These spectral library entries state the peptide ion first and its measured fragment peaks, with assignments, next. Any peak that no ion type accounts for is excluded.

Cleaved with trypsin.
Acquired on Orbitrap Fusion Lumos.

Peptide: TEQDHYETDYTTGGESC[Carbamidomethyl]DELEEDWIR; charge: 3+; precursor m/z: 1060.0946
{136.076, 51} imm Y
{159.076, 9} internal-TG
{175.119, 38} y1
{187.071, 10} internal-GE
{203.102, 11} a2
{216.098, 8} internal-TGG
{231.097, 11} b2
{244.093, 12} internal-QD
{288.203, 15} y2
{363.096, 8} internal-SC[Carbamidomethyl]D
{405.106, 8} internal-C[Carbamidomethyl]DE
{474.282, 94} y3
{560.208, 13} b9++
{589.307, 41} y4
{611.241, 34} b5
{718.353, 57} y5
{746.313, 13} a6
{774.307, 35} b6
{847.396, 86} y6
{903.349, 40} b7
{960.480, 69} y7
{986.385, 8} b8-H2O
{1004.396, 12} b8
{1071.509, 17} y8-H2O
{1089.518, 49} y8
{1101.412, 8} b9-H2O
{1119.420, 100} b9
{1204.544, 73} y9
{1282.482, 38} b10
{1364.577, 26} y10
{1383.537, 10} b11
{1451.619, 37} y11
{1637.659, 10} y13
Conf.: confident, 99%

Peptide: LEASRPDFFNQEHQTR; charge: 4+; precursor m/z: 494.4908
{102.055, 8} imm E
{110.072, 10} imm H
{120.081, 47} imm F
{175.119, 9} y1
{215.139, 38} a2
{243.133, 15} b2
{276.165, 10} y2
{391.185, 8} y6-NH3++
{404.225, 22} y3
{541.284, 66} y4
{670.325, 34} y5
{781.356, 10} y6-NH3
{798.380, 19} y6
{912.431, 8} y7
{1418.639, 11} y11
{1661.779, 8} y13
{1715.789, 37} y14-NH3
{1732.813, 100} y14
{1843.844, 29} y15-H2O
{1861.854, 61} y15
Conf.: confident, 99%

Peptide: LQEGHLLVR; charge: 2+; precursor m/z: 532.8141
{110.071, 26} imm H
{175.119, 21} y1
{225.122, 13} b2-NH3
{242.150, 27} b2
{387.270, 13} y3
{412.244, 12} y7++
{467.267, 17} y8-H2O++
{694.437, 44} y6
{823.477, 100} y7
{934.510, 49} y8-NH3
Conf.: confident, 99%

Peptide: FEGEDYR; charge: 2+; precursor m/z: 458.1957
{102.055, 6} imm E
{120.081, 100} imm F
{136.076, 3} imm Y
{158.092, 4} y1-NH3
{169.060, 1} internal-EG-H2O
{175.119, 32} y1
{187.071, 2} internal-EG
{249.123, 44} a2
{277.118, 10} b2
{302.097, 4} internal-GED
{321.155, 5} y2-NH3
{338.182, 73} y2
{436.181, 2} y3-NH3
{453.208, 8} y3
{582.254, 2} y4
{622.246, 2} y5-NH3
{639.272, 71} y5
{750.304, 10} y6-H2O
{768.314, 32} y6
Conf.: confident, 99%